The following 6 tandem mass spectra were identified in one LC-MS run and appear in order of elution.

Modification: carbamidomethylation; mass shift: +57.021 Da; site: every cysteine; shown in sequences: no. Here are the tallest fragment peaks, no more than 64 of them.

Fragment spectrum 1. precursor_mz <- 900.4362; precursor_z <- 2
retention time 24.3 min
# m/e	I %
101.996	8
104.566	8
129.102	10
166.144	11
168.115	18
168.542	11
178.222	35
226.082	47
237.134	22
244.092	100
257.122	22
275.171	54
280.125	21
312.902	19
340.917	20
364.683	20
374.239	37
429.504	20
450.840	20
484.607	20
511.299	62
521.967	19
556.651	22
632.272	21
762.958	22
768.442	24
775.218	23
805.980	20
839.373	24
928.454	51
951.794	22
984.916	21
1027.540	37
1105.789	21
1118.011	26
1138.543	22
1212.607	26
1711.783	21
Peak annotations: y3 at 275.171 | y4 at 374.239 | y5 at 511.299 | y8 at 768.442 | y9 at 928.454 | y10 at 1027.540 | y12 at 1212.607 | b2 at 244.092 | y1-18 at 129.102 | b2-18 at 226.082 | VH internal at 237.134
Proposed peptide: ENVSGTGQVCTGVHVGAK
Match confidence: highly likely

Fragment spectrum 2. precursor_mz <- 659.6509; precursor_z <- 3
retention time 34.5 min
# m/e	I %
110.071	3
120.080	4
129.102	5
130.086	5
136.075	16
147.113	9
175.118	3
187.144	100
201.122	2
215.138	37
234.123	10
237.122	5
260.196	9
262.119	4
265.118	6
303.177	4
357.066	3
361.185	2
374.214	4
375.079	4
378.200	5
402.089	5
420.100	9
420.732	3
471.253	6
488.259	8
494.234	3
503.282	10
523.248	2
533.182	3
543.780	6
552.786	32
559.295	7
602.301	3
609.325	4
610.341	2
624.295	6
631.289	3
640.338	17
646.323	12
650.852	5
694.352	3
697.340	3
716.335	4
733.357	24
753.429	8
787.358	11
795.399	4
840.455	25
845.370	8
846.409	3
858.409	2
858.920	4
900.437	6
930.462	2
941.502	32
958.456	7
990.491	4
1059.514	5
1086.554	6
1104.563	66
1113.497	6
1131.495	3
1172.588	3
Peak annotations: y1 at 175.118 | y3 at 303.177 | y4 at 374.214 | y5 at 488.259 | y6 at 559.295 | y7 at 646.323 | y8 at 733.357 | y11 at 990.491 | y18^2+ at 858.409 | b2 at 262.119 | b3 at 361.185 | b9^2+ at 494.234 | b11 at 1131.495 | y8-17 at 716.335 | y12-17 at 1086.554 | y12-17^2+ at 543.780 | y13-18 at 1172.588 | b11-18 at 1113.497 | a2 at 234.123 | Imm-H at 110.071 | Imm-F at 120.080
Proposed peptide: NFVSDHSSIGSLSSANAAGR
Match confidence: almost certain
Probably mixed in: TIYTSLHNELK/2 at m/z 659.85, with y1 at 147.113 | b2 at 215.138 | y2 at 260.196 | b3 at 378.200 | y4 at 503.282 | y5 at 640.338 | y6 at 753.429 | y7 at 840.455 | b8 at 930.462 | y8 at 941.502 | b9 at 1059.514 | y9 at 1104.563

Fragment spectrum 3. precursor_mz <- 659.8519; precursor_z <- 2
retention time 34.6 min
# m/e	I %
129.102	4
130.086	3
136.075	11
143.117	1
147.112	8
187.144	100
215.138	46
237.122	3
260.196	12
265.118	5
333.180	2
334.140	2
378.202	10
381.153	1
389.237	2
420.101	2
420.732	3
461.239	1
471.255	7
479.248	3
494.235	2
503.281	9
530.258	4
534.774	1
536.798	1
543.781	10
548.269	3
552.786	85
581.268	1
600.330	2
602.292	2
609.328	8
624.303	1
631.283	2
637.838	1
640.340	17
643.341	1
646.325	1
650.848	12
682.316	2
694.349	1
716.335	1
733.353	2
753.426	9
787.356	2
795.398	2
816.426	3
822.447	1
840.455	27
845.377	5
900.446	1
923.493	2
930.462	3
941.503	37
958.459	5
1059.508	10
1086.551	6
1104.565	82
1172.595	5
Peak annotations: y1 at 147.112 | y2 at 260.196 | y3 at 389.237 | y4 at 503.281 | y5 at 640.340 | y6 at 753.426 | y7 at 840.455 | y7^2+ at 420.732 | y8 at 941.503 | y8^2+ at 471.255 | y9 at 1104.565 | y9^2+ at 552.786 | y10^2+ at 609.328 | b2 at 215.138 | b3 at 378.202 | b4 at 479.248 | b7 at 816.426 | b8 at 930.462 | b9 at 1059.508 | b9^2+ at 530.258 | b10 at 1172.595 | y1-18 at 129.102 | y1-17 at 130.086 | y7-18 at 822.447 | y8-18 at 923.493 | y9-18 at 1086.551 | y9-18^2+ at 543.781 | b4-18 at 461.239 | b5-18 at 548.269 | a2 at 187.144 | p-18^2+ at 650.848 | YT-28 internal at 237.122 | YT internal at 265.118 | HNE internal at 381.153 | LHNE internal at 494.235 | Imm-Y at 136.075
Proposed peptide: TIYTSLHNELK
Match confidence: almost certain

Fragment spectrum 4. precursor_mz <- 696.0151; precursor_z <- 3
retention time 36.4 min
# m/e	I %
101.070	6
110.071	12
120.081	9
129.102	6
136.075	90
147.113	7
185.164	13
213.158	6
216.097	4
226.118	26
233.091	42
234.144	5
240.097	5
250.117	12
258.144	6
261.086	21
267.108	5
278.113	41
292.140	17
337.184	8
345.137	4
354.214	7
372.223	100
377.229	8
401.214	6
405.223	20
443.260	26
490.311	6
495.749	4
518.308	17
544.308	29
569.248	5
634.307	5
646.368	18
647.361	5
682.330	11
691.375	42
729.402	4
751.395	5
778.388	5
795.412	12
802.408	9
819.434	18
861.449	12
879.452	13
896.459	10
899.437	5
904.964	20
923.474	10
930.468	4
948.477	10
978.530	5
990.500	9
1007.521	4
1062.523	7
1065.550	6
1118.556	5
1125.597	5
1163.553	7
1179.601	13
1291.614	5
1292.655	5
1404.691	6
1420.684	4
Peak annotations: y1 at 147.113 | y3 at 372.223 | y4 at 443.260 | y5 at 544.308 | y6 at 691.375 | y7 at 819.434 | y8 at 948.477 | y9 at 1062.523 | y11 at 1291.614 | y16^2+ at 904.964 | b2 at 278.113 | b5 at 569.248 | b6 at 682.330 | b7 at 795.412 | b8 at 923.474 | b11^2+ at 634.307 | y1-18 at 129.102 | y2-17 at 258.144 | y3-18 at 354.214 | y6-18^2+ at 337.184 | y7-17 at 802.408 | y7-18^2+ at 401.214 | y8-18 at 930.468 | y16-17^2+ at 896.459 | b2-17 at 261.086 | b7-17 at 778.388 | a2 at 250.117 | TN internal at 216.097 | PQ internal at 226.118 | PGH internal at 292.140 | TNE internal at 345.137 | PGHL internal at 405.223 | PGHLL internal at 518.308 | PGHLLQ internal at 646.368 | Imm-Q at 101.070 | Imm-H at 110.071 | Imm-F at 120.081 | Imm-Y at 136.075
Proposed peptide: YNPGHLLQTNEQFTAPQK
Match confidence: almost certain

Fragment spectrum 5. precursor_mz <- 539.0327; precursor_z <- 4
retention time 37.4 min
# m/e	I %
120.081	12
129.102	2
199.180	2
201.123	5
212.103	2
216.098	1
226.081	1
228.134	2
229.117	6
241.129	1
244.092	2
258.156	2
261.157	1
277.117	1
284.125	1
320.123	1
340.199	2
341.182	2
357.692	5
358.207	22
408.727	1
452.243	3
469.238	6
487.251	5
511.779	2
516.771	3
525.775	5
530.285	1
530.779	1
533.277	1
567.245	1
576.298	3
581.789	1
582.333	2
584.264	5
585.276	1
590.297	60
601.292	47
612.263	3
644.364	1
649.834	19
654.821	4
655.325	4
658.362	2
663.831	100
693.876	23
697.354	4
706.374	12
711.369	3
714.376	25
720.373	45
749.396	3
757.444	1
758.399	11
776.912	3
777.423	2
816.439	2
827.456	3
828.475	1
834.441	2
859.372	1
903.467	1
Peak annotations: y2 at 261.157 | y3 at 358.207 | y4 at 487.251 | y5 at 601.292 | y6 at 714.376 | y6^2+ at 357.692 | y7 at 827.456 | b2 at 258.156 | b5 at 582.333 | b6^2+ at 340.199 | b7 at 816.439 | b7^2+ at 408.727 | b8 at 903.467 | b8^2+ at 452.243 | b9^2+ at 525.775 | b10^2+ at 590.297 | b11^2+ at 663.831 | b12^2+ at 720.373 | b13^2+ at 776.912 | y1-18 at 129.102 | y3-17 at 341.182 | y4-18 at 469.238 | y5-17 at 584.264 | y6-17 at 697.354 | b2-17 at 241.129 | b9-18^2+ at 516.771 | b10-17^2+ at 581.789 | b11-18^2+ at 654.821 | b11-17^2+ at 655.325 | b12-18^2+ at 711.369 | NP internal at 212.103 | NE-28 internal at 216.098 | NE-18 internal at 226.081 | IN internal at 228.134 | NE internal at 244.092 | FE internal at 277.117 | Imm-F at 120.081
Proposed peptide: TRPINPHSFEFLINEPNK
Match confidence: almost certain

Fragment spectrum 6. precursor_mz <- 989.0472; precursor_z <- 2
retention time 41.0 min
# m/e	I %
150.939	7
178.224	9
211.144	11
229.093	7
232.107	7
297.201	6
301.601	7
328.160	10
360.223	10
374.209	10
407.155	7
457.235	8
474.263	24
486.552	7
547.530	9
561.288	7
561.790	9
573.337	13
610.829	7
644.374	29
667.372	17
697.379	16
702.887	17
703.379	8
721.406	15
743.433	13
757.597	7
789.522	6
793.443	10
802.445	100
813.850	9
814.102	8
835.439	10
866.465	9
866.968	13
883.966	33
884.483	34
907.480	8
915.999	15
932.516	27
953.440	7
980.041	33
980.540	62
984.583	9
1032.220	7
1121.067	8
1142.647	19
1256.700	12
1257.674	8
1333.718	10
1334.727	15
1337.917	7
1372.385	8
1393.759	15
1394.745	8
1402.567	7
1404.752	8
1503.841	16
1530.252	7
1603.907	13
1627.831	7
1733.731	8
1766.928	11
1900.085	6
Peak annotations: y3 at 360.223 | y4 at 474.263 | y5 at 573.337 | y6 at 644.374 | y7 at 743.433 | y9 at 984.583 | y11 at 1142.647 | y12 at 1256.700 | y13 at 1393.759 | y13^2+ at 697.379 | y15 at 1603.907 | y15^2+ at 802.445 | y16 at 1766.928 | y16^2+ at 883.966 | y17^2+ at 932.516 | b2 at 211.144 | b3 at 374.209 | b6 at 721.406 | b7 at 835.439 | b10^2+ at 561.288 | b12 at 1333.718 | b12^2+ at 667.372 | b13 at 1404.752 | b13^2+ at 702.887 | b14 at 1503.841 | b16^2+ at 866.465 | b17^2+ at 915.999 | y4-17 at 457.235 | y15-18^2+ at 793.443 | b6-18 at 703.379 | b17-17^2+ at 907.480 | p-18^2+ at 980.041 | p-17^2+ at 980.540 | NN internal at 229.093 | VNN internal at 328.160 | b10^2+ iso1 at 561.790 | b16^2+ iso1 at 866.968 | b12 iso1 at 1334.727
Proposed peptide: LPYPLHNSAQIVAVNNVK
Match confidence: almost certain

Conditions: Sample details: run type: standard. Precursors were fragmented using HCD. The peptides are synthetic standards.